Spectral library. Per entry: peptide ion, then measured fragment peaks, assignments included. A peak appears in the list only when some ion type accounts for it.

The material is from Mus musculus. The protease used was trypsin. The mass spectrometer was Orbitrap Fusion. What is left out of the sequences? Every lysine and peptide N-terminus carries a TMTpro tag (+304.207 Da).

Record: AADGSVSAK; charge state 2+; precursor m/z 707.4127
Masse 305.216 Int. 41 [intact tag]
Masse 376.252 Int. 71 [b1]
Masse 451.322 Int. 38 [y1]
Masse 562.318 Int. 100 [b3]
Masse 609.391 Int. 87 [y3]
Masse 852.513 Int. 68 [y6]
Masse 892.466 Int. 47 [b7]
Masse 967.545 Int. 39 [y7]
How sure: firm

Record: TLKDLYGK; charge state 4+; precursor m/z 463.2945
Masse 136.076 Int. 81 [immonium Y]
Masse 226.164 Int. 7 [y1²⁺]
Masse 254.675 Int. 4 [y2²⁺]
Masse 305.216 Int. 32 [intact tag]
Masse 406.264 Int. 32 [b1]
Masse 451.321 Int. 16 [y1]
Masse 476.330 Int. 10 [b3²⁺]
Masse 508.343 Int. 56 [y2]
Masse 519.347 Int. 6 [b2]
Masse 533.844 Int. 100 [b4²⁺]
Masse 548.339 Int. 5 [internal-KD]
Masse 590.384 Int. 9 [b5²⁺]
Masse 661.423 Int. 5 [internal-LKD]
Masse 671.407 Int. 16 [y3]
How sure: firm

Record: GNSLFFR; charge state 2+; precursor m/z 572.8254
Masse 112.087 Int. 6 [immonium R-NH3]
Masse 120.081 Int. 78 [immonium F]
Masse 157.109 Int. 5 [y1-H2O]
Masse 158.093 Int. 25 [y1-NH3]
Masse 175.120 Int. 100 [y1]
Masse 297.157 Int. 5 [internal-NSL-H2O]
Masse 305.162 Int. 35 [y2-NH3]
Masse 305.215 Int. 3 [intact tag]
Masse 315.168 Int. 7 [internal-NSL]
Masse 322.189 Int. 18 [y2]
Masse 348.193 Int. 5 [internal-SLF]
Masse 362.237 Int. 8 [b1]
Masse 448.285 Int. 3 [a2]
Masse 452.231 Int. 20 [y3-NH3]
Masse 469.257 Int. 15 [y3]
Masse 476.280 Int. 17 [b2]
Masse 535.318 Int. 12 [a3]
Masse 545.302 Int. 13 [b3-H2O]
Masse 563.313 Int. 67 [b3]
Masse 563.822 Int. 3 [precursor-H2O²⁺]
Masse 565.314 Int. 3 [y4-NH3]
Masse 582.342 Int. 13 [y4]
Masse 648.402 Int. 21 [a4]
Masse 651.364 Int. 3 [y5-H2O]
Masse 658.386 Int. 7 [b4-H2O]
Masse 669.375 Int. 11 [y5]
Masse 676.397 Int. 57 [b4]
Masse 766.389 Int. 13 [y6-NH3]
Masse 783.416 Int. 5 [y6]
Masse 795.471 Int. 13 [a5]
Masse 823.465 Int. 23 [b5]
How sure: firm

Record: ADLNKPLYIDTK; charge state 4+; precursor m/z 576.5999
Masse 136.076 Int. 79 [immonium Y]
Masse 183.150 Int. 76 [internal-PL-CO]
Masse 211.145 Int. 43 [internal-PL]
Masse 305.215 Int. 86 [intact tag]
Masse 451.321 Int. 59 [y1]
Masse 491.281 Int. 68 [b2]
Masse 552.371 Int. 62 [y2]
Masse 604.365 Int. 53 [b3]
Masse 649.386 Int. 39 [y3-H2O]
Masse 667.398 Int. 100 [y3]
Masse 680.928 Int. 22 [b7²⁺]
Masse 718.408 Int. 33 [b4]
How sure: firm